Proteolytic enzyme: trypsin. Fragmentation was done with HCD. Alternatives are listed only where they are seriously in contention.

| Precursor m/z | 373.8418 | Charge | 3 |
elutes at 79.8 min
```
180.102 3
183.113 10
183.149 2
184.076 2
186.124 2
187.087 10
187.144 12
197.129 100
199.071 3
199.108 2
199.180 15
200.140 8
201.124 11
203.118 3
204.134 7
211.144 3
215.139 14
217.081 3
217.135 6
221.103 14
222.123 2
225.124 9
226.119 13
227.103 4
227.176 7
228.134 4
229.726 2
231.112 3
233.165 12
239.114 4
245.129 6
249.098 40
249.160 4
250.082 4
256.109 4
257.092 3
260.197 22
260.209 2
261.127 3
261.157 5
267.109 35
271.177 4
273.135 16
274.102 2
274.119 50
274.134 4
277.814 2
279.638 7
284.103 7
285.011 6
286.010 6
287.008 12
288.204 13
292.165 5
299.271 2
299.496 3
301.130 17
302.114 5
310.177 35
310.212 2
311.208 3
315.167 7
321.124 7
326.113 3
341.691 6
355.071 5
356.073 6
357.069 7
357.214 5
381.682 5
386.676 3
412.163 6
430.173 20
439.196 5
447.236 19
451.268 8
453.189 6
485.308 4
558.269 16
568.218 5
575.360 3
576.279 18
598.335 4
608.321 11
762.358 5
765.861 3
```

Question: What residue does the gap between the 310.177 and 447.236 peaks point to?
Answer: The two peaks differ by 137.059; this matches histidine (H), residue mass 137.059.

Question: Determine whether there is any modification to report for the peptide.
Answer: Nope.

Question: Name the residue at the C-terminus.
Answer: Lysine, written K.

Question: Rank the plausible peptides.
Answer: ELDWEHYK
P(correct): 0.99

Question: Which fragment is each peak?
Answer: 215.139 is a(2), 225.124 is b(2)-H2O, 279.638 is y(4)-H2O²⁺, 292.165 is y(2)-H2O, 310.177 is y(2), 381.682 is y(5)²⁺, 439.196 is y(6)²⁺, 447.236 is y(3), 558.269 is y(4)-H2O, 576.279 is y(4), 762.358 is y(5)

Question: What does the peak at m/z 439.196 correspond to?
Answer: At m/z 439.196 the ion is y(6)²⁺, which denotes the last 6 residues (DWEHYK), charge 2+.

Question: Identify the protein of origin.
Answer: Hydrolase, haloacid dehalogenase-like family (CT1315, Q8KCU5), residues 836 to 843.

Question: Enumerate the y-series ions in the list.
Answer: y2, y3, y4, y5 and y6.